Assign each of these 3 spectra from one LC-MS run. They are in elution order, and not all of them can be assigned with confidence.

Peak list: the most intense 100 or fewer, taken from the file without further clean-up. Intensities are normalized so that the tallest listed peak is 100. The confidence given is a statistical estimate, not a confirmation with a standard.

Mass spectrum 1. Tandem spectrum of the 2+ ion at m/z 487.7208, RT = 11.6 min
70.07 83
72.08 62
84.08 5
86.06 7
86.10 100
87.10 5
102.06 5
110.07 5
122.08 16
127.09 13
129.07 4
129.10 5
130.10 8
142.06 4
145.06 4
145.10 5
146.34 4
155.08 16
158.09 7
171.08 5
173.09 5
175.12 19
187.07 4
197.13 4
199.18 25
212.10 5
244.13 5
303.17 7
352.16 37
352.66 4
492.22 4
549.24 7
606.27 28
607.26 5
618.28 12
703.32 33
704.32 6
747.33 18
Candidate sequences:
* DGVPGGP[+15.9949]GM[+15.9949]R: 0.75
* other: 0.25
Matched peaks:
70.07  Imm-P
72.08  Imm-V
127.09  internal PG-CO
145.06  a2
155.08  internal PG
158.09  y1-NH3
171.08  internal GP[+15.9949]
175.12  y1
197.13  internal VP
212.10  internal PGG
244.13  a3
352.16  y7++
352.66  y7++ 13C
492.22  y4
549.24  y5
606.27  y6
703.32  y7
704.32  y7 13C

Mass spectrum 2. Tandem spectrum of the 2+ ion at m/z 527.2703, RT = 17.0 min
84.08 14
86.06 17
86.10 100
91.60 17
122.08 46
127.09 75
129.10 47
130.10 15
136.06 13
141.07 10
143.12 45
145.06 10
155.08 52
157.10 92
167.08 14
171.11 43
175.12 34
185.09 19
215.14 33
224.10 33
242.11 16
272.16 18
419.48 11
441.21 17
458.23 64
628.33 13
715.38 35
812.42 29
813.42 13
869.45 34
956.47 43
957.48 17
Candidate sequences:
* PSGPSGLPGER: 0.99
Matched peaks:
86.10  Imm-L/I
127.09  internal GP-CO
143.12  internal GL-CO
145.06  internal SG
155.08  internal GP
157.10  a2
167.08  b2-H2O
171.11  internal GL
175.12  y1
185.09  b2
224.10  b3-H2O
242.11  b3
441.21  y4-NH3
458.23  y4
628.33  y6
715.38  y7
812.42  y8
869.45  y9
956.47  y10
957.48  y10 13C

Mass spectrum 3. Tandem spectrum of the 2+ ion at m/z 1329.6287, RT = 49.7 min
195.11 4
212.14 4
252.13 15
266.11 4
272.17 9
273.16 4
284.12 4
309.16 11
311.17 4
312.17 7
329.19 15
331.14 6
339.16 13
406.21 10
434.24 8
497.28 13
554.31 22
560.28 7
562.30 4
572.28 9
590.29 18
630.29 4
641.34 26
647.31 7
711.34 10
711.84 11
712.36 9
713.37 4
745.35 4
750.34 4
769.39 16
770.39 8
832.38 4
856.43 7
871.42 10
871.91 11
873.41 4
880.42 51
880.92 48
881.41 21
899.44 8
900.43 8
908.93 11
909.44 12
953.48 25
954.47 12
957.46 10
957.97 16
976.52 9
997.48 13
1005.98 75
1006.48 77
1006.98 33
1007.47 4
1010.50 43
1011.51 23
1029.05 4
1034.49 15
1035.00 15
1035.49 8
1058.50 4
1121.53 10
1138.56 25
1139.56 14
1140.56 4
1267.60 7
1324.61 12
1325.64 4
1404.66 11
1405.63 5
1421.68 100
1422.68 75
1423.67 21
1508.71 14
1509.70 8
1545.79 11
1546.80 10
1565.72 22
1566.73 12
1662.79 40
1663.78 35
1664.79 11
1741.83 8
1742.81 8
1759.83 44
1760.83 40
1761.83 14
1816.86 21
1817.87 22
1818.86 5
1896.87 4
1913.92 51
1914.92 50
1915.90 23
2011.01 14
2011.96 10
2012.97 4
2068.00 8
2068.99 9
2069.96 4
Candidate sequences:
* GFSGLQGPPGPPGSPGEQGPSGASGPAGPR selected as M+1: 0.30
* GFSGLQ[+0.9840]GPPGPPGSPGEQGPSGASGPAGPR: 0.30
* other: 0.40
A deamidated peptide is hard to tell from a heavier isotope of the unmodified one.
Matched peaks for the first candidate:
195.11  internal PP
252.13  internal GPP
266.11  internal PGE-H2O
272.17  y2
284.12  internal PGE
309.16  internal GPPG
312.17  y3-NH3
329.19  y3
331.14  b4-H2O
339.16  internal PPGS
406.21  internal PGPPG
497.28  y5
554.31  y6
562.30  a6
572.28  b6-H2O
590.29  b6
630.29  b7-NH3
641.34  y7
647.31  b7
711.34  y16++
711.84  y16++ 13C
712.36  y8
713.37  y8 13C
769.39  y9
770.39  y9 13C
856.43  y10
871.42  y20-H2O++
871.91  y20-H2O++ 13C
880.42  y20++
880.92  y20++ 13C
881.41  y20++ 13C2
908.93  y21++
909.44  y21++ 13C
953.48  y11
957.46  y22++
957.97  y22++ 13C
997.48  y23-NH3++
1005.98  y23++
1006.48  y23++ 13C
1006.98  y23++ 13C2
1010.50  y12
1011.51  y12 13C
1034.49  y24++
1035.00  y24++ 13C
1035.49  y24++ 13C2
1121.53  y13-NH3
1138.56  y13
1139.56  y13 13C
1140.56  y13 13C2
1267.60  y14
1324.61  y15
1404.66  y16-NH3
1421.68  y16
1422.68  y16 13C
1423.67  y16 13C2
1508.71  y17
1509.70  y17 13C
1565.72  y18
1566.73  y18 13C
1662.79  y19
1663.78  y19 13C
1664.79  y19 13C2
1741.83  y20-H2O
1759.83  y20
1760.83  y20 13C
1761.83  y20 13C2
1816.86  y21
1817.87  y21 13C
1896.87  y22-NH3
1913.92  y22
1914.92  y22 13C
2068.00  y24
2068.99  y24 13C

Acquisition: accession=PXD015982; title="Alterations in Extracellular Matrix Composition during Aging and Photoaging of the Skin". The sample originates from Homo sapiens. The study examines how intrinsic aging and photoaging change the proteomic composition of the human dermal extracellular matrix. Skin from six donors in two groups (likely young and aged) was sampled at the hip, the inner arm (sun-protected) and the forearm (sun-exposed). Each sample was split into sequential cellular, soluble ECM and insoluble ECM fractions, which were analysed separately. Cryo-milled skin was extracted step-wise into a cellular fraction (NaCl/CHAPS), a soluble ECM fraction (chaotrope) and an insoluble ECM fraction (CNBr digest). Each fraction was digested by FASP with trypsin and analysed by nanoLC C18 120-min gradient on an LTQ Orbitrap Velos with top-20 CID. Sample details: material: skin, hip; extract: insoluble ECM fraction (CNBr digest). Digestion protease: trypsin. MS used: LTQ Orbitrap Velos.